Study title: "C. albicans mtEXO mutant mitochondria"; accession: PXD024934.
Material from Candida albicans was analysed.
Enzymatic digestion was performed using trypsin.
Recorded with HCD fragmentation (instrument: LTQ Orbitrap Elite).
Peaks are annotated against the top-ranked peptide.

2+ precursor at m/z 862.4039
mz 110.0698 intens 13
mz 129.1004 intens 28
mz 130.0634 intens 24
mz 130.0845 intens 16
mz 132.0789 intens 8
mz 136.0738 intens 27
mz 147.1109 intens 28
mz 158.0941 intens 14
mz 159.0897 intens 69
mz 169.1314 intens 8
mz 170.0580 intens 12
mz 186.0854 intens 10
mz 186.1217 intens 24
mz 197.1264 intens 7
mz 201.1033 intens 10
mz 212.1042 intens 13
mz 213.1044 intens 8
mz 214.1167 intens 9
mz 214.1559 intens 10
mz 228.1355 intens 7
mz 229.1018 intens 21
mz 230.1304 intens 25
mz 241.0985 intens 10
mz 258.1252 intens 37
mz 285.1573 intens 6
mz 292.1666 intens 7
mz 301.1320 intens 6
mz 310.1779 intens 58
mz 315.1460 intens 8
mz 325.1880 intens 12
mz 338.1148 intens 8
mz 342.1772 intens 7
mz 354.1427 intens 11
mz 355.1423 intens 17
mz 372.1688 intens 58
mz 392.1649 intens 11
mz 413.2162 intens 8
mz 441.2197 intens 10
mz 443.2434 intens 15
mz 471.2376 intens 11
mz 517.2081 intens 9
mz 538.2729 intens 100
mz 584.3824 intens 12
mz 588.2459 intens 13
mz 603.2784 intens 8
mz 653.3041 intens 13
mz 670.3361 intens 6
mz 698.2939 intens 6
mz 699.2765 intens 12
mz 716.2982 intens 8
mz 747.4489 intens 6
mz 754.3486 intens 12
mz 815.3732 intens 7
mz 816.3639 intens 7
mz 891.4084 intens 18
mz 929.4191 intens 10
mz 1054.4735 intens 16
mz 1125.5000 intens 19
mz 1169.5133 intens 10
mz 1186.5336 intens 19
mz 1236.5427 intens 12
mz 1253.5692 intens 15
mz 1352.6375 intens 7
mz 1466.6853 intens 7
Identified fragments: y2 +YK (310.18), y3 +M (441.22), y4 +P (538.27), y5 +D (653.30), y6 +T (754.35), y7 +H (891.41), y8 +Y (1054.47), y9 +A (1125.50), y10 +Q (1253.57), y11 +V (1352.64), y12 +N (1466.69), b2 +WA (258.13), b3 +N (372.17), b4 +V (471.24), b6 +QA (670.34), b10 (1186.53), y1-NH3 (130.08), y2-H2O (292.17), y10-NH3 (1236.54), b3-NH3 (355.14), b10-NH3 (1169.51), a2 (230.13), a4 (443.24), VQ internal (228.14), PM internal (229.10), ANV internal (285.16), YH internal (301.13), NVQ internal (342.18), HTD internal (354.14), PMY internal (392.16), ANVQ internal (413.22), YHTD internal (517.21), Imm-H (110.07)
First choice: WANVQAYHTDPMYK - very high
Chemical formula: C79H110N20O22S; Intensity explained: 58%; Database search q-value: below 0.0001; Organism: Candida albicans; Observed mass: 1722.793 Da